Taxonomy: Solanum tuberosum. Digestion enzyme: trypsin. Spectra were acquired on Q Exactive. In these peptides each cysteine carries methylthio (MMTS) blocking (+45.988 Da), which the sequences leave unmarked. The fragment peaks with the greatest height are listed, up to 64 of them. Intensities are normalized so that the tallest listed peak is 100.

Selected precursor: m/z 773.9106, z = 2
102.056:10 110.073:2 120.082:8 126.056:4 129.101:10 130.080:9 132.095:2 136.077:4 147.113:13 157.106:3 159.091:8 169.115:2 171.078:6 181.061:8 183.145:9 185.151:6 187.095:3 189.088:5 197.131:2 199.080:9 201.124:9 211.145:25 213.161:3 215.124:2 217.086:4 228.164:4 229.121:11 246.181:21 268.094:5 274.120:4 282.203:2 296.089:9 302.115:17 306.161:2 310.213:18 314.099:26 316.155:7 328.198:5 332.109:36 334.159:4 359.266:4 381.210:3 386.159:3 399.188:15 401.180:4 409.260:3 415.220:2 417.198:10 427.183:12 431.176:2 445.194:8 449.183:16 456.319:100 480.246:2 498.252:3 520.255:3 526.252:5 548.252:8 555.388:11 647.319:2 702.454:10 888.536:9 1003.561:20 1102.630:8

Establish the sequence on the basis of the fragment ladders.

The precursor is at m/z 773.9106, its charge is 2+, and its neutral mass is 1545.807 Da.

In the y series, reading runs from the C-terminus and begins at water plus a proton (19.018):
y1 147.113: +128.095 = K
y2 246.181: +99.068 = V
y3 359.266: +113.085 = L/I
y4 456.319: +97.053 = P
y5 555.388: +99.069 = V
y6 702.454: +147.066 = F
y7 888.536: +186.082 = W
y8 1003.561: +115.025 = D
y9 1102.630: +99.069 = V
Final y -> MH+: 444.18 = residues left unassigned

b-ion ladder, read starting at the N-terminus, from a single proton (1.007):
b? 332.109: +331.102 = residues left unassigned
b? 445.194: +113.085 = L/I

What the steps support is <gap 331.102>LVDWFVPLVK; they leave the rest open. I and L are not distinguished.

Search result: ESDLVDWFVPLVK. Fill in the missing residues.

ESD accounts for the 331.102 gap (calc. 331.102).
Whole peptide: calculated 1545.808 Da, measured 1545.807.

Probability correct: 99%
Annotated peaks:
| m/z | ion |
|---|---|
| 456.319 | y(4) |
| 332.109 | b(3) |
| 314.099 | b(3)-H2O |
| 211.145 | int. PL |
| 246.181 | y(2) |
| 1003.561 | y(8) |
| 310.213 | int. VPL |
| 302.115 | int. DW |
| 449.183 | int. DWF |
| 147.113 | y(1) |
| 427.183 | b(4)-H2O |
| 229.121 | int. DL |
| 555.388 | y(5) |
| 417.198 | a(4) |
| 129.101 | y(1)-H2O |
| 102.056 | a(1) |
| 702.454 | y(6) |
| 888.536 | y(7) |
| 201.124 | int. DL-CO |
| 445.194 | b(4) |
| 548.252 | int. VDWF |
| 120.082 | immonium F |
| 159.091 | immonium W |
| 1102.630 | y(9) |
| 189.088 | a(2) |
| 526.252 | b(5)-H2O |
| 401.180 | int. VDW |
| 274.120 | int. DW-CO |
| 359.266 | y(3) |
| 213.161 | int. LV |
| 415.220 | int. SDLV |